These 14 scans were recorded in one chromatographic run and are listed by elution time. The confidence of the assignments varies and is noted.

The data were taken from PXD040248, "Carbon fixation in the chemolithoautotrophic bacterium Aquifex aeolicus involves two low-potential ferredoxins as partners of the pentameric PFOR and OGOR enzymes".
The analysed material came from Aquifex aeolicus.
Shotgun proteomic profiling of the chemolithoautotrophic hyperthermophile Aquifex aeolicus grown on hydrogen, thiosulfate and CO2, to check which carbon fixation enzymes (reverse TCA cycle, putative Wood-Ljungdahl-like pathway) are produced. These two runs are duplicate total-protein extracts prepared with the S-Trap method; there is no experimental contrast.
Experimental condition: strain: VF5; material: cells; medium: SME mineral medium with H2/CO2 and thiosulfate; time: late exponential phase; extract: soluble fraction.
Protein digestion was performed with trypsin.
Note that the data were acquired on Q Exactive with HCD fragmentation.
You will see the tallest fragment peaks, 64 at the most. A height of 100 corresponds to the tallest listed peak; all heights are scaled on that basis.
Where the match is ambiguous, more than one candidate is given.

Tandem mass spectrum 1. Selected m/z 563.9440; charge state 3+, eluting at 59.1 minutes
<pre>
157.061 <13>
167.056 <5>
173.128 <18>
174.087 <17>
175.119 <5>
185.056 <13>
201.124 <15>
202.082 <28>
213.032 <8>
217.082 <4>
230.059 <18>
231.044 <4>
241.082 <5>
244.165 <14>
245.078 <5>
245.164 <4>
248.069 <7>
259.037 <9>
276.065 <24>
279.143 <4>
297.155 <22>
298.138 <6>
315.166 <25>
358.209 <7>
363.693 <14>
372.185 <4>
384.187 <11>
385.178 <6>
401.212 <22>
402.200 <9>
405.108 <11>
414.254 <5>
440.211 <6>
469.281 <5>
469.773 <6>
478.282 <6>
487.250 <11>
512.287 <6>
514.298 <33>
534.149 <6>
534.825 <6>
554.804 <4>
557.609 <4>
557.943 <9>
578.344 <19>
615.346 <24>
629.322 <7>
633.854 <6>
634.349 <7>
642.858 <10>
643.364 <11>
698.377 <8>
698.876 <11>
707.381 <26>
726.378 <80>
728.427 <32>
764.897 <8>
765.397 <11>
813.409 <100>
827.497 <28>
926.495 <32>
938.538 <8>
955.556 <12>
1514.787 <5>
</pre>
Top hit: C[+57.0215]DEESLQVIKENPK with an M+1 precursor, 99%
Labelled peaks:
m/z 728.427: y6
m/z 827.497: y7
m/z 707.381: y12 2+
m/z 276.065: b2
m/z 615.346: y5
m/z 578.344: y10 2+
m/z 244.165: y2
m/z 955.556: y8
m/z 487.250: y4
m/z 405.108: b3
m/z 643.364: y11 2+ isotope
m/z 698.876: y12-NH3 2+
m/z 765.397: y13 2+ isotope
m/z 642.858: y11 2+
m/z 557.943: precursor-H2O 3+ isotope
m/z 938.538: y8-NH3
m/z 698.377: y12-H2O 2+
m/z 764.897: y13 2+
m/z 248.069: a2
m/z 358.209: y3
m/z 634.349: y11-NH3 2+
m/z 534.825: y9 2+
m/z 469.773: y8-NH3 2+
m/z 633.854: y11-H2O 2+
m/z 478.282: y8 2+
m/z 534.149: b4
m/z 469.281: y8-H2O 2+
m/z 414.254: y7 2+
m/z 557.609: precursor-H2O 3+
m/z 372.185: int KEN

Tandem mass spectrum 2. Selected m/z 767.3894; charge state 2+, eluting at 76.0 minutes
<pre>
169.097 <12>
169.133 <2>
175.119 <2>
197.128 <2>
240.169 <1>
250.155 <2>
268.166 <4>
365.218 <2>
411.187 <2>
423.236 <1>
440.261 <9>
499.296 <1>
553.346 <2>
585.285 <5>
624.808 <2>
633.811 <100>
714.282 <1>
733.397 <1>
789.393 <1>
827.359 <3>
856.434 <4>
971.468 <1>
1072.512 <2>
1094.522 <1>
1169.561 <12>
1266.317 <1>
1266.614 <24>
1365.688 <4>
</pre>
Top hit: APVPPTDC[+71.0371]EIPPAR, 75%
Labelled peaks:
m/z 633.811: y11 2+
m/z 1266.614: y11
m/z 1169.561: y10
m/z 169.097: b2
m/z 440.261: y4
m/z 585.285: y10 2+
m/z 856.434: y7
m/z 268.166: b3
m/z 1365.688: y12
m/z 250.155: b3-H2O
m/z 411.187: int PPTD
m/z 175.119: y1
m/z 197.128: int PV
m/z 169.133: int PV-CO
m/z 1072.512: y9
m/z 365.218: b4
m/z 624.808: y11-H2O 2+
m/z 553.346: y5
m/z 971.468: y8
m/z 423.236: y4-NH3
m/z 1094.522: b10
m/z 240.169: a3

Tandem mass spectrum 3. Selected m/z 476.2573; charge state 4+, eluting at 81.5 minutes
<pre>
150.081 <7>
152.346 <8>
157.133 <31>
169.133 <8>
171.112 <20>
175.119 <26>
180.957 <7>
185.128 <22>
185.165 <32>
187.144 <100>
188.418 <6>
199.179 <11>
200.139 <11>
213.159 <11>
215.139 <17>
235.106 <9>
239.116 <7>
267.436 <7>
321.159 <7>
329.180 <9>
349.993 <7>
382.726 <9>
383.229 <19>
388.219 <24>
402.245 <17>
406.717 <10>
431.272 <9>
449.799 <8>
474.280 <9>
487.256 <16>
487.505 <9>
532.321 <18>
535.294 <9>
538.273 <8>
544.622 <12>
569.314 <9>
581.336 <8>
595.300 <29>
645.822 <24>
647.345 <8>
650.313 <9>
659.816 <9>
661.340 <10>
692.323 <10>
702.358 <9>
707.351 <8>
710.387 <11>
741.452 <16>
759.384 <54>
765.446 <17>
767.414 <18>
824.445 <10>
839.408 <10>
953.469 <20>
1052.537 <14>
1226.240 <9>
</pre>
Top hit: GITINITHVEYETAK[+57.0215]R, 70%
Labelled peaks:
m/z 759.384: y12 2+
m/z 595.300: y9 2+
m/z 175.119: y1
m/z 645.822: y10 2+
m/z 171.112: b2
m/z 953.469: y7
m/z 532.321: y4
m/z 1052.537: y8
m/z 431.272: y3
m/z 329.180: int TIN
m/z 702.358: y11 2+

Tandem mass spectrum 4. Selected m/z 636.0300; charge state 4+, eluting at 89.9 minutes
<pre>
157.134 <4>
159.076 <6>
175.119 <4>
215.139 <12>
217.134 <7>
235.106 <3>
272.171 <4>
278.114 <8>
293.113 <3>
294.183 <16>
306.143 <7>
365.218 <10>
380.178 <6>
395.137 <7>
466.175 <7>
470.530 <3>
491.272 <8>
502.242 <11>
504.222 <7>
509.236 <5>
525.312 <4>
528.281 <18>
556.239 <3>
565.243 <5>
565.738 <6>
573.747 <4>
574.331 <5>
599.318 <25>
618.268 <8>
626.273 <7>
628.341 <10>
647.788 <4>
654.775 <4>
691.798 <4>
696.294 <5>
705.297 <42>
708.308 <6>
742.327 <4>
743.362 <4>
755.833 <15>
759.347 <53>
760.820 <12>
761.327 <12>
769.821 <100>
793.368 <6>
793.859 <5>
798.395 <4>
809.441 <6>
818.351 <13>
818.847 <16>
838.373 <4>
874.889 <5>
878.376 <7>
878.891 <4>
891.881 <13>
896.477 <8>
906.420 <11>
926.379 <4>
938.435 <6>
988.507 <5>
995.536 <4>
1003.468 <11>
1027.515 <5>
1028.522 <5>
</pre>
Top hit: TGEEEVRHPSD[+57.0215]DEPFC[+57.0215]AYAFK, 35%; TGEEEVRHPSDD[+57.0215]EPFC[+57.0215]AYAFK, 5%; [+57.0215]-TGEEEVRHPSDDEPFC[+57.0215]AYAFK, 5%; TGEEEVRH[+57.0215]PSDDEPFC[+57.0215]AYAFK, 5%
Labelled peaks, taking the likeliest candidate:
m/z 769.821: b13 2+
m/z 759.347: y6
m/z 705.297: b12 2+
m/z 599.318: y5
m/z 528.281: y4
m/z 294.183: y2
m/z 818.847: b14 2+ isotope
m/z 818.351: b14 2+
m/z 891.881: b15 2+
m/z 761.327: b13-H2O 2+ isotope
m/z 760.820: b13-H2O 2+
m/z 906.420: y7
m/z 502.242: y8 2+
m/z 1003.468: y8
m/z 365.218: y3
m/z 395.137: int C[+57.0215]AY
m/z 306.143: int AYA
m/z 466.175: int C[+57.0215]AYA
m/z 159.076: b2
m/z 938.435: b8
m/z 380.178: y6 2+
m/z 696.294: b12-H2O 2+
m/z 509.236: b9-H2O 2+
m/z 742.327: y6-NH3
m/z 647.788: b11 2+
m/z 470.530: b12 3+
m/z 235.106: int AY

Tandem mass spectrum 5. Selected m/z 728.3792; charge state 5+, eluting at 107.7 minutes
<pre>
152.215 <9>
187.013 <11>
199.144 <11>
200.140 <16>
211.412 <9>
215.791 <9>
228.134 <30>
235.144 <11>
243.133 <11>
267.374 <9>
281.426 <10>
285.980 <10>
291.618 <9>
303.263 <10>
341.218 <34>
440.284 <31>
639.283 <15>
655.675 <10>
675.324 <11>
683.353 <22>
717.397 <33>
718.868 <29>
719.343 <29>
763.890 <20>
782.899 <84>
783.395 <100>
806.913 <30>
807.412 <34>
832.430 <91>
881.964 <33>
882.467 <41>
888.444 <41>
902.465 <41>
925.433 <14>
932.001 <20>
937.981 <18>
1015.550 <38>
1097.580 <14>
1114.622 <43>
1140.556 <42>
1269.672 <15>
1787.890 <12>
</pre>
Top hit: IYIGHRPENLGDAQVVVYSSAVKPDNPEIQEAK with an M+1 precursor, 90%
Labelled peaks:
m/z 783.395: b14 2+ isotope
m/z 832.430: b15 2+
m/z 782.899: b14 2+
m/z 1140.556: y10
m/z 882.467: b16 2+ isotope
m/z 888.444: y16 2+
m/z 807.412: y15 2+ isotope
m/z 881.964: b16 2+
m/z 806.913: y15 2+
m/z 718.868: b13 2+
m/z 683.353: b12 2+
m/z 937.981: y17 2+
m/z 200.140: y2-H2O
m/z 1097.580: b30 3+

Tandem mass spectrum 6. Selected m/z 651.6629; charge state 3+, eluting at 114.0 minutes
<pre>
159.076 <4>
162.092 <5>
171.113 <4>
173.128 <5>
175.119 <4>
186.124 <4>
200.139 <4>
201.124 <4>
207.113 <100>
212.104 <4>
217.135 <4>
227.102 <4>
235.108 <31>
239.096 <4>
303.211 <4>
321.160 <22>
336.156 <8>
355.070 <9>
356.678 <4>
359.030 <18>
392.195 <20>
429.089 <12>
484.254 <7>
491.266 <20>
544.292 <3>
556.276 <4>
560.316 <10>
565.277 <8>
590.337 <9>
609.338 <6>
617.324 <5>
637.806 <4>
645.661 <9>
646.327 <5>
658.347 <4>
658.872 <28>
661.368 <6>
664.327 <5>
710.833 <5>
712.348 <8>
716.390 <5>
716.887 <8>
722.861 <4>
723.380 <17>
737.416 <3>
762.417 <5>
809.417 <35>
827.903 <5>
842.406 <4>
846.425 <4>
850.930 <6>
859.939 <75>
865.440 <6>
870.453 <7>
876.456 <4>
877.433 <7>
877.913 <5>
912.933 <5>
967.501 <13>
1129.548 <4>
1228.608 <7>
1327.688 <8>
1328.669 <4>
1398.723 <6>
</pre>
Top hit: SFTGEDVREGLTAVVAC[+71.0371]K, 75%
Labelled peaks:
m/z 207.113: a2
m/z 859.939: y16 2+
m/z 809.417: y15 2+
m/z 235.108: b2
m/z 658.872: y12 2+
m/z 321.160: y2
m/z 491.266: y4
m/z 392.195: y3
m/z 590.337: y5
m/z 645.661: precursor-H2O 3+
m/z 716.887: y13 2+ isotope
m/z 336.156: b3
m/z 850.930: y16-H2O 2+
m/z 661.368: y6
m/z 609.338: y11 2+
m/z 716.390: y13 2+
m/z 762.417: y7
m/z 171.113: int GL
m/z 637.806: b12-H2O 2+
m/z 722.861: b14-H2O 2+
m/z 159.076: int TG

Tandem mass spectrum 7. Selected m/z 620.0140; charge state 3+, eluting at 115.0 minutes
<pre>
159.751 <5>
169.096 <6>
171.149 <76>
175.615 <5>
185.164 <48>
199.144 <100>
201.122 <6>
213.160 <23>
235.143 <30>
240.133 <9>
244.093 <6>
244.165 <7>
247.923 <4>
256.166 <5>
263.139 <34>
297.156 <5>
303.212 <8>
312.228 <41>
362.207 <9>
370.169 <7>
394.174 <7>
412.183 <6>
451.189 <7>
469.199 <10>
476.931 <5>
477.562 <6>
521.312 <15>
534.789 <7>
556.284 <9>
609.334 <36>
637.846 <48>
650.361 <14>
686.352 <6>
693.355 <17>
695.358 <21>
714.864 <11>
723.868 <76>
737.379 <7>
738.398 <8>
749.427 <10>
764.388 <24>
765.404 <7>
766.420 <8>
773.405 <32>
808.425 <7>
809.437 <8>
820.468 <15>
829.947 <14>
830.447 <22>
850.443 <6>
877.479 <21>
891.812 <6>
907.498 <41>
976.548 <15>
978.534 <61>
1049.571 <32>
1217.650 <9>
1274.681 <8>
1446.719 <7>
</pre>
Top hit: VVIVGN[+0.9840]GPAAASAVEAFRK with an M+1 precursor, 90%
Labelled peaks:
m/z 199.144: b2
m/z 723.868: y15 2+
m/z 171.149: a2
m/z 978.534: y9
m/z 637.846: y13 2+
m/z 185.164: int VI-CO
m/z 312.228: b3
m/z 907.498: y8
m/z 609.334: y12 2+
m/z 773.405: y16 2+
m/z 1049.571: y10
m/z 764.388: y16-H2O 2+
m/z 213.160: int VI
m/z 830.447: y17 2+ isotope
m/z 695.358: y14 2+
m/z 521.312: y4
m/z 820.468: y7
m/z 650.361: y5
m/z 829.947: y17 2+
m/z 714.864: y15-H2O 2+
m/z 749.427: y6
m/z 240.133: int PAA
m/z 1217.650: y12
m/z 303.212: y2
m/z 1274.681: y13
m/z 1446.719: y15
m/z 169.096: int PA
m/z 686.352: y14-H2O 2+
m/z 297.156: int GPAA

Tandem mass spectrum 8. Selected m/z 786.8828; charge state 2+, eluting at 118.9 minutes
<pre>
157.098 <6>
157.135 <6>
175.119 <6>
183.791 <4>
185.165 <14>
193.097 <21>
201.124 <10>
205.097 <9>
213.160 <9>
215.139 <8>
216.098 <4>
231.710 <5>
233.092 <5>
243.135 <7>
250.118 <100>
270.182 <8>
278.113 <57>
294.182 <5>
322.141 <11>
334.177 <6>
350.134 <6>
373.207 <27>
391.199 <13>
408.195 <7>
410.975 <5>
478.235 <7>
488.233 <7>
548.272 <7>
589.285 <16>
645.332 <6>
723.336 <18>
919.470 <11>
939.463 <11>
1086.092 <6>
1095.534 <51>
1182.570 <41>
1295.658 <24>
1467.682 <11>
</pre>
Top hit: [+57.0215]-GYLSPYFVTDPEK, 65%
Labelled peaks:
m/z 250.118: a2
m/z 278.113: b2
m/z 1095.534: y9
m/z 1182.570: y10
m/z 373.207: y3
m/z 1295.658: y11
m/z 723.336: int PYFVTD
m/z 589.285: y5
m/z 391.199: b3
m/z 201.124: int LS
m/z 548.272: y9 2+
m/z 478.235: b4
m/z 408.195: int PYF
m/z 488.233: y4

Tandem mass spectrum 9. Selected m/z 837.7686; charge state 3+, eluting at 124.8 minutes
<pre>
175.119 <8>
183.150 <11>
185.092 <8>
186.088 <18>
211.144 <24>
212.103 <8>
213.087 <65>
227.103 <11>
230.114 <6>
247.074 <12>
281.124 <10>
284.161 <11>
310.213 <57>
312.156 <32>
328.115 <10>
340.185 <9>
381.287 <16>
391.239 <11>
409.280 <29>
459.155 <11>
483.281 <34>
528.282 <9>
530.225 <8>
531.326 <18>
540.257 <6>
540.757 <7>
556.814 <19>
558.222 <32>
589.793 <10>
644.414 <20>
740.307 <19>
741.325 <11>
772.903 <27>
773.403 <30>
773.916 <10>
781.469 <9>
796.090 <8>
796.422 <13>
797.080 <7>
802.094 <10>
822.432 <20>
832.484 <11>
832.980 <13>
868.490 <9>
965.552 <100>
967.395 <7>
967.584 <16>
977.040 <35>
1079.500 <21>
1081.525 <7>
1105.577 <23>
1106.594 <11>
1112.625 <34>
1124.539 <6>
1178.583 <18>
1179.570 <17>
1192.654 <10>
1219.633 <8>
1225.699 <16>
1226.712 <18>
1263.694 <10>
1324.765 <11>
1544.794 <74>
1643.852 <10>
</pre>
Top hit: MDPDVPLVVPEVNPEDVKDFKK with an M+1 precursor, 90%
Labelled peaks:
m/z 1544.794: y13
m/z 310.213: int VPL
m/z 977.040: y17 2+
m/z 312.156: int PDV
m/z 558.222: b5
m/z 773.403: y13 2+ isotope
m/z 409.280: int VPLV
m/z 772.903: y13 2+
m/z 1105.577: y9
m/z 822.432: y14 2+
m/z 247.074: b2
m/z 459.155: b4
m/z 1643.852: y14
m/z 328.115: int DPD
m/z 1219.633: y10
m/z 530.225: a5

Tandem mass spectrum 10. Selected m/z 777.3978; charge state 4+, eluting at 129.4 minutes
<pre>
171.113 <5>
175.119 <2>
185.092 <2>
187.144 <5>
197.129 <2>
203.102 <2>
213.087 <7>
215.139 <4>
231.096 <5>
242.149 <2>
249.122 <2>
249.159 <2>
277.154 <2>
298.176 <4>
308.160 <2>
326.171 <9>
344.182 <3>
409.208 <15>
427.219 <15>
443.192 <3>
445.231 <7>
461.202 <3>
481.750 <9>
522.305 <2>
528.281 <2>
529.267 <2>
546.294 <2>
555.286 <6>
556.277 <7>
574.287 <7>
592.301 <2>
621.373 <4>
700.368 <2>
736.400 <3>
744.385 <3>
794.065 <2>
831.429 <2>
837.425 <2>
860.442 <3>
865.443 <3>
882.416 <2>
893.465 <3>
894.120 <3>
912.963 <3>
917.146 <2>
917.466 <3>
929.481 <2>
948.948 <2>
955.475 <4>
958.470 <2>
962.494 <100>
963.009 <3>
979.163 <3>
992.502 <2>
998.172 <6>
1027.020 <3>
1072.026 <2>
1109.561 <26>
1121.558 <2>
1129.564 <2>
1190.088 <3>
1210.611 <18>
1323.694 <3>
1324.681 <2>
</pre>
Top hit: LGADAVSIHVNIGAEGEREMLKDFGYVSK with an M+1 precursor, 90%
Labelled peaks:
m/z 998.172: y28 3+
m/z 171.113: b2
m/z 955.475: y26 3+
m/z 744.385: b16-NH3 2+
m/z 860.442: y23 3+
m/z 1190.088: y21 2+
m/z 893.465: y24 3+
m/z 979.163: y27 3+
m/z 1121.558: y20 2+
m/z 277.154: y5 2+
m/z 1072.026: y19 2+
m/z 700.368: y6
m/z 958.470: y17 2+
m/z 831.429: y22 3+
m/z 917.146: y25 3+
m/z 242.149: b3

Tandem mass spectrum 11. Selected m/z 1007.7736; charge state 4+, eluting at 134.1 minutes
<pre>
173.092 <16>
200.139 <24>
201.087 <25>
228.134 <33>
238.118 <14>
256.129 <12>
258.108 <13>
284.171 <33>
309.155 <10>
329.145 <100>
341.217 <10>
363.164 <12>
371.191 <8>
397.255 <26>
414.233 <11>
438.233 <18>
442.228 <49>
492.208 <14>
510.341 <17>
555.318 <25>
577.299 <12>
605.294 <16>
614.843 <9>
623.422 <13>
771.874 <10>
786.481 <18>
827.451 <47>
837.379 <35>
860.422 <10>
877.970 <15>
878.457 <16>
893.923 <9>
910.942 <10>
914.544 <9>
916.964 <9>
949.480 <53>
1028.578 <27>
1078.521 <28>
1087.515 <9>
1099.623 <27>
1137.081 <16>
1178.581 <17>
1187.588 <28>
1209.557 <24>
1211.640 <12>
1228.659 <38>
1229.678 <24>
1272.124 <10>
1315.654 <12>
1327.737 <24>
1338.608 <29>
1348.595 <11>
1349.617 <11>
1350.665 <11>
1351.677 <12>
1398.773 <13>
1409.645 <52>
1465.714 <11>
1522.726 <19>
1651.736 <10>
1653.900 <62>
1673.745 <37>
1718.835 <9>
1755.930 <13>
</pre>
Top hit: AEQILYDTEDHKVVLFEELTPASAVEANQYLIIHK with an M+1 precursor, 99%
Labelled peaks:
m/z 329.145: b3
m/z 1653.900: y15
m/z 442.228: b4
m/z 827.451: y15 2+
m/z 1228.659: y10
m/z 284.171: y2
m/z 1187.588: b20 2+
m/z 1028.578: y8
m/z 1099.623: y9
m/z 397.255: y3
m/z 555.318: b5
m/z 201.087: b2
m/z 1327.737: y11
m/z 786.481: y6
m/z 510.341: y4
m/z 1178.581: b20-H2O 2+
m/z 173.092: a2
m/z 1137.081: b19 2+
m/z 877.970: y16 2+
m/z 238.118: int PAS-H2O
m/z 1398.773: y12
m/z 258.108: int EQ
m/z 623.422: y5
m/z 1211.640: y10-NH3
m/z 256.129: int PAS
m/z 1350.665: b24 2+
m/z 414.233: a4
m/z 771.874: b13 2+
m/z 614.843: y10 2+
m/z 914.544: y7
m/z 371.191: int EQI

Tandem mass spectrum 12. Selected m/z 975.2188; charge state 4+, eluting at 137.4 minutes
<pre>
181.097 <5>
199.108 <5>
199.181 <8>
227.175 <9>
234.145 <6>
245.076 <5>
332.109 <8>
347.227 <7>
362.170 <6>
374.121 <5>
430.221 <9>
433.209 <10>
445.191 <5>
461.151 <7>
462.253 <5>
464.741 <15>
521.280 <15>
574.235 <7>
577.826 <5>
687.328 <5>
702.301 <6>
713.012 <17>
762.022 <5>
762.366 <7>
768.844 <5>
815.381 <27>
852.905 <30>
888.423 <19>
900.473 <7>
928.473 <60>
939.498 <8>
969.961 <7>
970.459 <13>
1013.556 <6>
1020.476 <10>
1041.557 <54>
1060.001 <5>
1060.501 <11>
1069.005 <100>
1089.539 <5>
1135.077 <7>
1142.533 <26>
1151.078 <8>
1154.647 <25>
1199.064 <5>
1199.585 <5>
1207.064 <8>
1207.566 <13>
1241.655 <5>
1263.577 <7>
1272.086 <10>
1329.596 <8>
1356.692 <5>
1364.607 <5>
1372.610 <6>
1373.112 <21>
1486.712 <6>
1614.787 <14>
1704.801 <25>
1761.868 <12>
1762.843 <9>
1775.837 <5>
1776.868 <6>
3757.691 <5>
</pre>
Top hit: VDRDSEIIILSDEEFPTYAPNC[+57.0215]ME[+14.0157]NVIRDDISK, 30%; VDRDSEIIILSDEEFPTYAPNC[+57.0215]MENVIRD[+14.0157]DISK, 30%; VDRDSEIIILSDEEFPTYAPNC[+57.0215]MENVIR[+14.0157]DDISK, 20%; VDRDSEIIILSDEEFPTYAPNC[+57.0215]MENVIRDD[+14.0157]ISK, 5%
Labelled peaks, taking the likeliest candidate:
m/z 1069.005: y18 2+
m/z 928.473: b8
m/z 1041.557: b9
m/z 852.905: y14 2+
m/z 815.381: b7
m/z 1142.533: y19 2+
m/z 1154.647: b10
m/z 1704.801: y14
m/z 888.423: y15 2+
m/z 713.012: y18 3+
m/z 521.280: b9 2+
m/z 464.741: b8 2+
m/z 1614.787: b14
m/z 1207.566: y20 2+ isotope
m/z 970.459: y16 2+ isotope
m/z 1761.868: b15
m/z 1060.501: y18-NH3 2+
m/z 1020.476: y17 2+
m/z 433.209: int PTYA
m/z 227.175: int II
m/z 332.109: int DSE
m/z 1207.064: y20 2+
m/z 199.181: int II-CO
m/z 347.227: y3
m/z 969.961: y16 2+
m/z 900.473: a8
m/z 461.151: int SDEE
m/z 362.170: int PTY
m/z 234.145: y2
m/z 1013.556: a9
m/z 1372.610: y23 2+
m/z 702.301: b6
m/z 762.022: y19 3+
m/z 1356.692: b12
m/z 1241.655: b11
m/z 1775.837: y15
m/z 245.076: int DE
m/z 577.826: b10 2+
m/z 462.253: y4
m/z 374.121: int DEE
m/z 445.191: int DSEI
m/z 1060.001: y18-H2O 2+
m/z 199.108: int PT
m/z 181.097: int PT-H2O

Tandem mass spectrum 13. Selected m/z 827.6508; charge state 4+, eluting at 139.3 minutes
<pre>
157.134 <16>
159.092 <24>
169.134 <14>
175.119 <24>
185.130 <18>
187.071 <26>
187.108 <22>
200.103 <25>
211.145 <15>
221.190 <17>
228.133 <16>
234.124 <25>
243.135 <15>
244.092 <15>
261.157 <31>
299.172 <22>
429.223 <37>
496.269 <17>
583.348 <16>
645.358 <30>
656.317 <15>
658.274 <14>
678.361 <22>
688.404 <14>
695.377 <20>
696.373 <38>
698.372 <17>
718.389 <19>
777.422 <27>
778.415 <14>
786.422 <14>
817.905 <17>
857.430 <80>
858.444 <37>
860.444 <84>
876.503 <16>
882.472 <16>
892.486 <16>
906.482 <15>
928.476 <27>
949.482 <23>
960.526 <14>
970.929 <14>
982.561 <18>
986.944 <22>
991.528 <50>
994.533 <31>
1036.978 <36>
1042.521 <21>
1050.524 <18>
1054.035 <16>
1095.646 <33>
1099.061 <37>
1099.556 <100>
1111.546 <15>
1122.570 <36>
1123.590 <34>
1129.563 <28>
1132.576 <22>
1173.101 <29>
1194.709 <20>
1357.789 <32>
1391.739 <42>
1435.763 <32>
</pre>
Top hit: ALGDAHIVVDMIVQNVSHEGYTDM[+15.9949]SFTVNK with an M+1 precursor, 90%
Labelled peaks:
m/z 991.528: b10
m/z 1122.570: b11
m/z 261.157: y2
m/z 986.944: y17 2+
m/z 678.361: b7
m/z 695.377: y6
m/z 185.130: b2
m/z 496.269: b10 2+
m/z 876.503: b9
m/z 157.134: a2
m/z 778.415: y7-CH4SO

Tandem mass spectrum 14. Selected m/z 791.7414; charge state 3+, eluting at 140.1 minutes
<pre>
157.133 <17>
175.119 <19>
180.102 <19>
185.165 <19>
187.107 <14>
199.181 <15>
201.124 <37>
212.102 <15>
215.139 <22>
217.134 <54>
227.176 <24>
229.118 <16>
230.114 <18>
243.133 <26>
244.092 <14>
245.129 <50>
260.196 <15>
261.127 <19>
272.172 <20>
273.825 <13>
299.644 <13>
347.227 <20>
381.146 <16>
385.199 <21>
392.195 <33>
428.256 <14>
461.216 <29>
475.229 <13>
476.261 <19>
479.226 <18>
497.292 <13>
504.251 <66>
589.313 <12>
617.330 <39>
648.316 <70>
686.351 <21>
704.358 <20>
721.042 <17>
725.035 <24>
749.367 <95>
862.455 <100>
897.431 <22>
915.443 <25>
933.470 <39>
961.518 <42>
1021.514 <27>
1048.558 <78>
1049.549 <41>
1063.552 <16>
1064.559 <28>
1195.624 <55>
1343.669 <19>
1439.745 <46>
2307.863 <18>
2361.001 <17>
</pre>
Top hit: IM[+15.9949]SGVLSTQPFFSVLTGDESLK with an M+1 precursor, 99%
Labelled peaks:
m/z 862.455: y8
m/z 749.367: y7
m/z 1048.558: y10
m/z 648.316: y6
m/z 504.251: b5
m/z 1195.624: y11
m/z 217.134: int PF-CO
m/z 245.129: int PF
m/z 1439.745: y13
m/z 961.518: y9
m/z 617.330: b6
m/z 933.470: b9
m/z 201.124: int LS
m/z 392.195: int PFF
m/z 915.443: b9-H2O
m/z 215.139: int LT
m/z 686.351: b7-H2O
m/z 704.358: b7
m/z 347.227: y3
m/z 261.127: b2
m/z 230.114: int TQ
m/z 479.226: int PFFS
m/z 212.102: int TQ-H2O
m/z 260.196: y2
m/z 187.107: int SV
m/z 589.313: y11-H2O 2+